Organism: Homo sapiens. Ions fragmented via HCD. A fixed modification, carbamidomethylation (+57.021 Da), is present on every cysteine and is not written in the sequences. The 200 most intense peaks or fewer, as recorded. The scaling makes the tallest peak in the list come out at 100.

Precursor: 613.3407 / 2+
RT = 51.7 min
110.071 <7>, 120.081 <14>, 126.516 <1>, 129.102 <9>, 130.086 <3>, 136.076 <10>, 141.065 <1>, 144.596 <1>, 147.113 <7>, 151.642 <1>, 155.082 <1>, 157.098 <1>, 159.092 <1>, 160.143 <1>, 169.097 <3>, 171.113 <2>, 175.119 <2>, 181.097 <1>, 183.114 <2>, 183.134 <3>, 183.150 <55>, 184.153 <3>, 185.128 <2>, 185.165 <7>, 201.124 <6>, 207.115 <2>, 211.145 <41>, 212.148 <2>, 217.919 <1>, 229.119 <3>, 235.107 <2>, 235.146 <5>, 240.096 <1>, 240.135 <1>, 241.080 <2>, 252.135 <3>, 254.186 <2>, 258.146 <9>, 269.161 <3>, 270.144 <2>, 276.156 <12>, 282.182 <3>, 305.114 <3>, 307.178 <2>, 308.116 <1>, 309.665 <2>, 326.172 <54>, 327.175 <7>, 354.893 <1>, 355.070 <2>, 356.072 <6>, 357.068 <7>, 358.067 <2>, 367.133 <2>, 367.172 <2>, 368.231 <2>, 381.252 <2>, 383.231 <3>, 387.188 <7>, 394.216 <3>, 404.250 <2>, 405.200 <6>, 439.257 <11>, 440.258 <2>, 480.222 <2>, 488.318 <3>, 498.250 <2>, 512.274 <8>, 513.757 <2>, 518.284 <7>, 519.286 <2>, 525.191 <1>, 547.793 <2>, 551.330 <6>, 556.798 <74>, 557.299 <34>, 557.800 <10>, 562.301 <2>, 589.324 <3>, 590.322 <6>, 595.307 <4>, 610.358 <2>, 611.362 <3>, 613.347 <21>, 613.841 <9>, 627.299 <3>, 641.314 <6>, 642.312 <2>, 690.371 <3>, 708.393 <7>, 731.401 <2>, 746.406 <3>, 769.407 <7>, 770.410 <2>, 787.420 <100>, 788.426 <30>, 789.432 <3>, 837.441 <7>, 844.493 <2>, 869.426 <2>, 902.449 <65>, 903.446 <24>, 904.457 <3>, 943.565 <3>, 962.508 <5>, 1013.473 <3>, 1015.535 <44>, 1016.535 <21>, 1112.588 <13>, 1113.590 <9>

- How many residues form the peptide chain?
  It has 11 residues.

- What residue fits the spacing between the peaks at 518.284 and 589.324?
  Gap of 71.040 observed, consistent with residue mass 71.037 for alanine (A).

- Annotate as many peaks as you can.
  129.10 y1-H2O, 130.09 y1-NH3, 147.11 y1, 183.15 a2, 184.15 a2 iso1, 185.13 int. AL, 201.12 int. LD-CO, 211.15 b2, 212.15 b2 iso1, 229.12 int. LD, 252.14 int. PTA-H2O, 258.15 y2-H2O, 270.14 int. PTA, 276.16 y2, 326.17 int. PLD, 327.18 int. PLD iso1, 383.23 int. PTAL, 387.19 y3-H2O, 394.22 y7 2+, 405.20 y3, 439.26 b4, 440.26 b4 iso1, 512.27 int. PTALE, 518.28 y4, 519.29 y4 iso1, 547.79 y10-H2O 2+, 556.80 y10 2+, 557.30 y10 2+ iso1, 557.80 y10 2+ iso2, 589.32 y5, 595.31 int. PLDPTA, 641.31 int. PTALEE, 642.31 int. PTALEE iso1, 690.37 y6, 708.39 b7, 769.41 y7-H2O, 770.41 y7-H2O iso1, 787.42 y7, 788.43 y7 iso1, 789.43 y7 iso2, 902.45 y8, 903.45 y8 iso1, 904.46 y8 iso2, 1015.54 y9, 1016.54 y9 iso1, 1112.59 y10, 1113.59 y10 iso1

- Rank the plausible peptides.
  IPLDPTALEEK 99%

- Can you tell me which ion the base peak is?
  Identity of m/z 787.420: y7 - the last 7 residues (PTALEEK), charge 1+.

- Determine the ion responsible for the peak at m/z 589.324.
  The ion y5 gives the peak at m/z 589.324; it corresponds to the last 5 residues (ALEEK), charge 1+.

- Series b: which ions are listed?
  b2, b4 and b7.

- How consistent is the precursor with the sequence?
  Calculation gives m/z 613.3374, hence an error of +5.4 ppm.